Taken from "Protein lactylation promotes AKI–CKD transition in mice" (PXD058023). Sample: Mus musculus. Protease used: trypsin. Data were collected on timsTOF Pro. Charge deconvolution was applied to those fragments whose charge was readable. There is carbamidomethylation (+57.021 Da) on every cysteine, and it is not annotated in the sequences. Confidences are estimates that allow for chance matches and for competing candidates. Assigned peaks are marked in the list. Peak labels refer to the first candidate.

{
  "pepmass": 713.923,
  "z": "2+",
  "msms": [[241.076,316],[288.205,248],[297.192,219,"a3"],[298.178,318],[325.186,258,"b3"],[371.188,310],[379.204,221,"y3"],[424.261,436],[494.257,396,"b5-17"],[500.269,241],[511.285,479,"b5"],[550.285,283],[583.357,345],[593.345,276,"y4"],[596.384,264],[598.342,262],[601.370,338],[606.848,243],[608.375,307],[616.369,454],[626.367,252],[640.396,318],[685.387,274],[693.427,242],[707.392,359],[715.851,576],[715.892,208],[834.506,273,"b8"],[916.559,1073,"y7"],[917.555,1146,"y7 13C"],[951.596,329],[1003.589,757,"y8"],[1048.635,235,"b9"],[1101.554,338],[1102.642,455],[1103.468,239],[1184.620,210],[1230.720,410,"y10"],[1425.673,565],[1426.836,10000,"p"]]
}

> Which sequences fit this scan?
PVQVSPLIK(hib)FGR [0.90]

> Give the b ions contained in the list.
b3, b5, b8 and b9.

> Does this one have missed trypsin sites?
The peptide contains none.

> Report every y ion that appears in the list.
y3, y4, y7, y8 and y10.

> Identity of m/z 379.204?
The signal at m/z 379.204 corresponds to y3, namely the last 3 residues (FGR), charge 1+.